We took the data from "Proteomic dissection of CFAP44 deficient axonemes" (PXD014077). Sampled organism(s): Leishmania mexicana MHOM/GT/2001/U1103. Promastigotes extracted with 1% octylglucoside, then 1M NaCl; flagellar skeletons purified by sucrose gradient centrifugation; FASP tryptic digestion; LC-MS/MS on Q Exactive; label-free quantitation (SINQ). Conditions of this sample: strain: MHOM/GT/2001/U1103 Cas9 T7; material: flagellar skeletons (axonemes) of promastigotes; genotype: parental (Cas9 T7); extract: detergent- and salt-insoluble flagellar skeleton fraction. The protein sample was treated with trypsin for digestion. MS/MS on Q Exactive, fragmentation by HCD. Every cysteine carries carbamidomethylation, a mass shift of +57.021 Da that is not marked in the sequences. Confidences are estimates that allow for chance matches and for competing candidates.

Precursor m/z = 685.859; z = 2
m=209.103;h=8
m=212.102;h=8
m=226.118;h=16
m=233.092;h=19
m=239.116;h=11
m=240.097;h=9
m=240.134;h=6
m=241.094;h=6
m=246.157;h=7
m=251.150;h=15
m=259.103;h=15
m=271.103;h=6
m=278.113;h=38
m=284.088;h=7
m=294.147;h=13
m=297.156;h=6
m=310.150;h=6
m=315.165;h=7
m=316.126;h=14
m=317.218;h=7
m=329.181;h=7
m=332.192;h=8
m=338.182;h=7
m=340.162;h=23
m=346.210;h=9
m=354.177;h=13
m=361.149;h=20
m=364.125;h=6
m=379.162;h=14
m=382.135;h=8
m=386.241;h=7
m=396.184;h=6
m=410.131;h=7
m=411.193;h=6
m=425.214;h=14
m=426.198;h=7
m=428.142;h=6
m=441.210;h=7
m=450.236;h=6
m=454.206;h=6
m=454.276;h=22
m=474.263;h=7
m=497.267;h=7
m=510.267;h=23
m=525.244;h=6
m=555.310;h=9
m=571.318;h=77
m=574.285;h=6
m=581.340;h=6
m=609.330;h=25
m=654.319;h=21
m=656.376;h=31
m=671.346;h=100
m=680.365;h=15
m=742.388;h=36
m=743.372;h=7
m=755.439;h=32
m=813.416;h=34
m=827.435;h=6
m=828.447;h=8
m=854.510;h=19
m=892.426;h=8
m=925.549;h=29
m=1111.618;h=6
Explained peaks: y3 at 332.192; y5 at 574.285; y6 at 671.346; y7 at 742.388; y8 at 813.416; b4 at 315.165; y6-NH3 at 654.319; b4-H2O at 297.156; b5-H2O at 354.177; b6-H2O at 441.210; AAP internal at 240.134; SVAA internal at 329.181; PNQ internal at 340.162; PNQN internal at 454.206; PNQNA internal at 525.244
Interpretation: LGGSGSVAAPNQNAK - high
Elemental formula: C56H95N19O21
Explained intensity: 30%
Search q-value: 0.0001
Measured neutral mass: 1369.703 Da
Residues the ladder does not order: L1-S4, G5-V7, N11-Q12, N13-K15
Apparently also in the isolation window: SGNGEAVVTTHAVK (2+, m/z 685.36): b3 at 259.103; b4 at 316.126; y3 at 317.218; y4 at 454.276; y7 at 755.439; y8 at 854.510; y9 at 925.549